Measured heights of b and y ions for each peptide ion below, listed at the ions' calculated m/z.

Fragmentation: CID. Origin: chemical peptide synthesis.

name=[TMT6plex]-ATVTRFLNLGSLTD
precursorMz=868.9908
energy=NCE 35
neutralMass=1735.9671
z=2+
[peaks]
    301.2073 [7] b1
    348.1765 [1] y3
    402.2550 [6] b2
    492.2300 [2] y5
    501.3234 [9] b3
    509.8160 [3] b7 2+
    566.8375 [11] b8 2+
    568.3090 [2] y10 2+
    602.3711 [13] b4
    605.3141 [4] y6
    618.8328 [9] y11 2+
    623.3795 [19] b9 2+
    651.8902 [14] b10 2+
    668.3670 [4] y12 2+
    695.4062 [87] b11 2+
    719.3570 [7] y7
    751.9482 [70] b12 2+
    758.4722 [12] b5
    802.4721 [100] b13 2+
    832.4411 [8] y8
    905.5406 [7] b6
    979.5095 [1] y9
    1018.6247 [16] b7
    1132.6676 [11] b8
    1135.6106 [5] y10
    1236.6583 [9] y11
    1245.7517 [9] b9
    1302.7732 [6] b10
    1335.7267 [6] y12
    1389.8052 [6] b11
    1436.7744 [9] y13
    1502.8893 [3] b12

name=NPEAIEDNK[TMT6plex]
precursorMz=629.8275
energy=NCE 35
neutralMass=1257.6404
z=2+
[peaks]
    212.1030 [7] b2
    341.1456 [13] b3
    367.6977 [2] y4 2+
    376.2757 [23] y1
    412.1827 [39] b4
    424.2398 [3] y5 2+
    459.7583 [2] y6 2+
    490.3187 [41] y2
    524.2796 [12] y7 2+
    525.2667 [39] b5
    572.8060 [52] y8 2+
    605.3456 [54] y3
    654.3093 [22] b6
    734.3882 [100] y4
    769.3363 [17] b7
    847.4723 [52] y5
    883.3792 [7] b8
    918.5094 [32] y6
    1047.5520 [4] y7

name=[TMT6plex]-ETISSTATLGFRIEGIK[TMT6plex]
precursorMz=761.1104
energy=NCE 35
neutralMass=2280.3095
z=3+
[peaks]
    359.2128 [21] b1
    376.2757 [41] y1
    460.2605 [21] b2
    472.8082 [9] y6 2+
    489.3598 [12] y2
    546.3813 [59] y3
    573.3445 [21] b3
    574.8531 [6] y8 2+
    631.3951 [15] y9 2+
    660.3766 [15] b4
    675.4238 [26] y4
    681.9189 [9] y10 2+
    717.4375 [18] y11 2+
    747.4086 [50] b5
    767.9614 [3] y12 2+
    788.5079 [29] y5
    803.9537 [9] b13 2+
    811.4774 [21] y13 2+
    848.4563 [9] b6
    854.9934 [41] y14 2+
    868.4750 [74] b14 2+
    896.9858 [21] b15 2+
    911.5354 [24] y15 2+
    919.4934 [21] b7
    944.6090 [9] y6
    953.5278 [38] b16 2+
    962.0593 [100] y16 2+
    1020.5411 [15] b8
    1091.6775 [3] y7
    1133.6251 [9] b9
    1148.6989 [6] y8
    1190.6466 [6] b10
    1261.7830 [3] y9
    1362.8307 [6] y10

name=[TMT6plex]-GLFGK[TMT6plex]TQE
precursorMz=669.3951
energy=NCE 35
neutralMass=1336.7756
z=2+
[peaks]
    287.1917 [16] b1
    367.7159 [2] y4 2+
    377.1667 [6] y3
    400.2757 [26] b2
    469.7609 [3] y6 2+
    481.3154 [38] b5 2+
    526.3029 [2] y7 2+
    531.8392 [21] b6 2+
    547.3442 [31] b3
    595.8685 [100] b7 2+
    604.3656 [58] b4
    734.4246 [9] y4
    791.4460 [40] y5
    938.5145 [46] y6
    961.6235 [11] b5
    1051.5985 [12] y7
    1062.6711 [3] b6

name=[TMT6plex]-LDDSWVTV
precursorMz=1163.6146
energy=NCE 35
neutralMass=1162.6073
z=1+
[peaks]
    343.2543 [3] b1
    458.2812 [16] b2
    573.3082 [38] b3
    660.3402 [16] b4
    706.3406 [39] y6
    821.3676 [2] y7
    846.4195 [53] b5
    945.4879 [100] b6
    1046.5356 [66] b7

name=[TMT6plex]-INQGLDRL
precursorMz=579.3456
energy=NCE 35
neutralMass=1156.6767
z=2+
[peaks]
    288.2030 [51] y2
    343.2543 [17] b1
    351.2007 [1] y6 2+
    403.2299 [1] y3
    457.2972 [14] b2
    513.7983 [76] b7 2+
    516.3140 [3] y4
    573.3355 [9] y5
    585.3558 [9] b3
    642.3773 [14] b4
    701.3940 [4] y6
    755.4613 [26] b5
    815.4370 [30] y7
    870.4882 [100] b6

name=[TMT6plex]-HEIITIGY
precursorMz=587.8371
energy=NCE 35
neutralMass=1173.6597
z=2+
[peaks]
    182.0812 [3] y1
    239.1026 [7] y2
    352.1867 [9] y3
    361.7236 [5] b4 2+
    412.2474 [28] b5 2+
    453.2344 [8] y4
    468.7894 [9] b6 2+
    496.2717 [18] b2
    497.3002 [100] b7 2+
    566.3184 [8] y5
    609.3558 [9] b3
    679.4025 [1] y6
    722.4398 [28] b4
    823.4875 [24] b5
    936.5716 [12] b6
    993.5930 [4] b7

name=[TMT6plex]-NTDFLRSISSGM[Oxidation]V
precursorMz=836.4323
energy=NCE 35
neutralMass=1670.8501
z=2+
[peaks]
    344.2131 [8] b1
    409.1751 [1] y4
    445.2608 [4] b2
    488.7743 [6] b6 2+
    496.2072 [3] y5
    532.2903 [8] b7 2+
    560.2878 [100] b3
    588.8323 [9] b8 2+
    609.2913 [2] y6
    614.3055 [4] y11 2+
    632.3484 [15] b9 2+
    664.8294 [5] y12 2+
    675.8644 [18] b10 2+
    696.3232 [5] y7
    704.3751 [22] b11 2+
    707.3562 [9] b4
    777.8928 [77] b12 2+
    820.4402 [13] b5
    852.4244 [5] y8
    965.5084 [3] y9
    976.5413 [7] b6
    1063.5734 [2] b7
    1112.5769 [57] y10
    1176.6575 [11] b8
    1227.6038 [4] y11
    1263.6895 [3] b9
    1328.6515 [6] y12
    1350.7214 [1] b10
    1407.7429 [4] b11

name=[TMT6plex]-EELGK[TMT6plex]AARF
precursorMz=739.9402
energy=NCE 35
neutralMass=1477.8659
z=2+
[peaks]
    322.1874 [3] y2
    359.2128 [18] b1
    393.2245 [3] y3
    411.2634 [1] y5 2+
    439.7741 [3] y6 2+
    464.2616 [7] y4
    488.2554 [37] b2
    496.3161 [20] y7 2+
    508.3130 [5] b5 2+
    543.8316 [9] b6 2+
    560.8375 [37] y8 2+
    579.3502 [15] b7 2+
    601.3395 [11] b3
    657.4007 [46] b8 2+
    658.3609 [100] b4
    821.5195 [4] y5
    878.5410 [16] y6
    991.6250 [27] y7
    1015.6188 [7] b5
    1086.6559 [6] b6
    1120.6676 [14] y8
    1157.6930 [8] b7

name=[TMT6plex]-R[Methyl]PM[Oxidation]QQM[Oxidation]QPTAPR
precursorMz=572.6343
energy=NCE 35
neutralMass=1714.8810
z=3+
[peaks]
    172.1080 [1] y3 2+
    175.1190 [2] y1
    200.6471 [1] b1 2+
    271.1583 [7] y5 2+
    272.1717 [9] y2
    322.6912 [3] b3 2+
    335.1876 [1] y6 2+
    343.2088 [5] y3
    386.7205 [4] b4 2+
    400.2870 [7] b1
    408.7053 [5] y7 2+
    444.2565 [9] y4
    450.7498 [6] b5 2+
    472.7346 [11] y8 2+
    497.3397 [9] b2
    524.2675 [33] b6 2+
    536.7639 [17] y9 2+
    541.3093 [100] y5
    588.2968 [11] b7 2+
    610.2816 [1] y10 2+
    636.8232 [2] b8 2+
    644.3751 [3] b3
    658.8079 [8] y11 2+
    669.3679 [12] y6
    687.3470 [9] b9 2+
    722.8655 [15] b10 2+
    771.3919 [4] b11 2+
    772.4337 [3] b4
    816.4033 [7] y7
    900.4923 [2] b5
    944.4619 [4] y8
    1072.5204 [2] y9

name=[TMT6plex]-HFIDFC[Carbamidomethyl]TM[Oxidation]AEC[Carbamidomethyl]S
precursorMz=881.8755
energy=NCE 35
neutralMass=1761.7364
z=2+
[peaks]
    266.0805 [5] y2
    367.2291 [3] b1
    395.1231 [3] y3
    466.1602 [3] y4
    514.2975 [6] b2
    525.2574 [2] b6 2+
    575.7812 [2] b7 2+
    613.1956 [4] y5
    627.3816 [21] b3
    649.2990 [14] b8 2+
    684.8176 [30] b9 2+
    714.2433 [7] y6
    742.4086 [31] b4
    749.3388 [100] b10 2+
    829.3542 [72] b11 2+
    889.4769 [11] b5
    1021.3423 [9] y8
    1049.5076 [18] b6
    1136.3693 [5] y9
    1150.5553 [11] b7
    1249.4534 [2] y10
    1297.5907 [17] b8
    1368.6278 [13] b9
    1396.5217 [1] y11
    1497.6704 [16] b10

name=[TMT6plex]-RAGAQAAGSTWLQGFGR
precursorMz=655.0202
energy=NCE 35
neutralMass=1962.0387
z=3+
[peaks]
    193.6393 [1] b1 2+
    229.1579 [2] b2 2+
    232.1404 [5] y2
    257.6686 [2] b3 2+
    293.1871 [6] b4 2+
    339.1901 [2] y6 2+
    357.2164 [41] b5 2+
    379.2088 [16] y3
    386.2713 [4] b1
    392.7350 [44] b6 2+
    428.2535 [40] b7 2+
    432.2298 [3] y7 2+
    436.2303 [64] y4
    456.7643 [36] b8 2+
    457.3084 [16] b2
    482.7536 [3] y8 2+
    500.2803 [32] b9 2+
    514.3299 [5] b3
    526.2696 [2] y9 2+
    550.8041 [75] b10 2+
    564.2889 [75] y5
    585.3670 [11] b4
    590.2989 [8] y11 2+
    625.8174 [10] y12 2+
    643.8438 [68] b11 2+
    677.3729 [100] y6
    689.8467 [1] y13 2+
    700.3858 [58] b12 2+
    713.4256 [18] b5
    725.3653 [2] y14 2+
    764.4151 [64] b13 2+
    784.4627 [23] b6
    792.9258 [33] b14 2+
    855.4998 [14] b7
    863.4523 [71] y7
    866.4600 [18] b15 2+
    894.9708 [15] b16 2+
    912.5213 [11] b8
    964.4999 [32] y8
    999.5533 [8] b9
    1051.5320 [14] y9
    1100.6010 [15] b10
    1108.5535 [42] y10
    1179.5906 [16] y11
    1250.6277 [8] y12
    1286.6803 [6] b11
    1399.7644 [3] b12

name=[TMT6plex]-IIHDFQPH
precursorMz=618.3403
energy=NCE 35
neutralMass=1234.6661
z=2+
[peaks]
    253.1295 [41] y2
    343.2543 [4] b1
    354.7157 [2] b4 2+
    381.1881 [2] y3
    428.2499 [4] b5 2+
    447.2169 [1] y7 2+
    456.3383 [6] b2
    492.2792 [37] b6 2+
    528.2565 [20] y4
    540.8056 [17] b7 2+
    593.3973 [6] b3
    643.2834 [3] y5
    708.4242 [41] b4
    780.3423 [3] y6
    855.4926 [13] b5
    893.4265 [4] y7
    983.5512 [100] b6
    1080.6040 [5] b7